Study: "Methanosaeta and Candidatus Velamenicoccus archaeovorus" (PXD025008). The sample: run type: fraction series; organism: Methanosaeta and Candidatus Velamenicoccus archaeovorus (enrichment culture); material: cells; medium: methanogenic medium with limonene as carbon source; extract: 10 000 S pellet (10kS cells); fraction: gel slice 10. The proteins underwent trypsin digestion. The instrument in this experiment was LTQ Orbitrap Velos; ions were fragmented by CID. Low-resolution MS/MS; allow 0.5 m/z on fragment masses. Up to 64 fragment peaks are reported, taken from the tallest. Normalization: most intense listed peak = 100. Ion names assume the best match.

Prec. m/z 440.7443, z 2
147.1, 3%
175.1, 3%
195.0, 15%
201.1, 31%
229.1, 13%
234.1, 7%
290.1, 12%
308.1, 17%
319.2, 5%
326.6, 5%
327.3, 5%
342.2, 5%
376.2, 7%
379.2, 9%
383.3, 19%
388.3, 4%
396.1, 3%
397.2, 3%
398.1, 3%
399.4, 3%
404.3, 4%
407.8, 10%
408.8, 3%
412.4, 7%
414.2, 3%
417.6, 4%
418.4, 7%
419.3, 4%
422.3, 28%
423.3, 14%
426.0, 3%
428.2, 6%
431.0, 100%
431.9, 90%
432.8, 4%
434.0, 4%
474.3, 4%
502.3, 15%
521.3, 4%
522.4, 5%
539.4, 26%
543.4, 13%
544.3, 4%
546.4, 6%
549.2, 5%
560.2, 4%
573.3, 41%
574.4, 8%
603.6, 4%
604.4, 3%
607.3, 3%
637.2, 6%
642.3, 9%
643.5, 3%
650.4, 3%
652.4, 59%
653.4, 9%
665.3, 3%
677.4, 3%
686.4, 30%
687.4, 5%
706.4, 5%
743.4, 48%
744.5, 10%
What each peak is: 175.1 y1 +R; 502.3 y4 +PMV; 573.3 y5 +A; 686.4 y6 +I; 743.4 y7 +G; 195.0 b2 +HG; 308.1 b3 +I; 379.2 b4 +A; 607.3 b6 +PM; 706.4 b7 +V; 388.3 y3-NH3; 290.1 b3-H2O; 574.4 y5 13C; 687.4 y6 13C; 744.5 y7 13C
Sequences that fit:
  HGIAPMVR, 99%
Chemical formula: C38H65N13O9S
Calculated mass: 879.4749 Da
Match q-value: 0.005
Observed mass: 879.474 Da